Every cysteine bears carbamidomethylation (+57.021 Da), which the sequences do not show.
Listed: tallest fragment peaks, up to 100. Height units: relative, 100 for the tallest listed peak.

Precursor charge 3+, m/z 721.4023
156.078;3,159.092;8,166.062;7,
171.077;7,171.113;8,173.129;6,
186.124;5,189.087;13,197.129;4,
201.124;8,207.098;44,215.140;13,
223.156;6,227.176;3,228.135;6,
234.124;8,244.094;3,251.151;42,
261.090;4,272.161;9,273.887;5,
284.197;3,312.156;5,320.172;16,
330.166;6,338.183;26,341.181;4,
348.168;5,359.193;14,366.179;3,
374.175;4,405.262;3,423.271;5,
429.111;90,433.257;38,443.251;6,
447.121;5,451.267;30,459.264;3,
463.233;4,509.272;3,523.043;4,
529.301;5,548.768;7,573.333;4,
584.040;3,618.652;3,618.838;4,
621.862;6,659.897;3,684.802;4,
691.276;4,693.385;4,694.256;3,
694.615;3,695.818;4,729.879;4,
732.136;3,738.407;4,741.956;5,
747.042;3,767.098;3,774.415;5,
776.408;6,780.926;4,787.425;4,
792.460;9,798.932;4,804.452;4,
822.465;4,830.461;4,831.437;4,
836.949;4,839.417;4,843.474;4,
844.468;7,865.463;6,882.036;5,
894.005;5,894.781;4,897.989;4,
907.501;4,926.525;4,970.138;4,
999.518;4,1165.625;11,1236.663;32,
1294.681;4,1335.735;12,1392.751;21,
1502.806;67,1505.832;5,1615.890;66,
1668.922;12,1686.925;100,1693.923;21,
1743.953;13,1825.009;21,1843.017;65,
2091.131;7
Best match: IHSLPPEGKLGIMELAVGLTS [near certain, 99%]
PTMs: none
Molecular formula: C97H164N24O29S
Theoretical neutral mass: 2161.1817 Da
Bonds covered: 11 of 20
Organism: Homo sapiens
Order not fixed by the main ion series: I1-H2, P5-E7, K9-I12, M13-E14, V17-G18, T20-S21
Peak annotations:
m/z 1686.93: b16
m/z 1502.81: b14
m/z 1615.89: b15
m/z 1843.02: b18
m/z 207.10: y2
m/z 251.15: b2
m/z 433.26: b4-H2O
m/z 451.27: b4
m/z 338.18: b3
m/z 1693.92: y17-H2O
m/z 1825.01: y18
m/z 320.17: b3-H2O
m/z 359.19: y4-H2O
m/z 189.09: y2-H2O
m/z 215.14: int LT
m/z 1668.92: b16-H2O
m/z 272.16: int GLT
m/z 171.11: int LG
m/z 201.12: int SL
m/z 223.16: a2
m/z 228.14: int AVG
m/z 621.86: b12++
m/z 173.13: int SL-CO
m/z 186.12: int GK
m/z 774.42: b7
m/z 423.27: a4
m/z 529.30: y6-H2O
m/z 798.93: y16-H2O++
m/z 261.09: int ME
m/z 374.18: int IME
m/z 197.13: int LT-H2O
m/z 831.44: b8
m/z 509.27: int PPEGK
m/z 284.20: int LGI

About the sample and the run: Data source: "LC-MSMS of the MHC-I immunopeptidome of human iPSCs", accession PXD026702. The sample analysed here came from Homo sapiens. Experimental condition: strain: Fibro-iPSC; material: cells; treatment: untreated; extract: MHC class I immunoprecipitation (W6/32). Note that the peptides were measured with no protease digestion. The mass spectrometer used for acquisition was Q Exactive HF.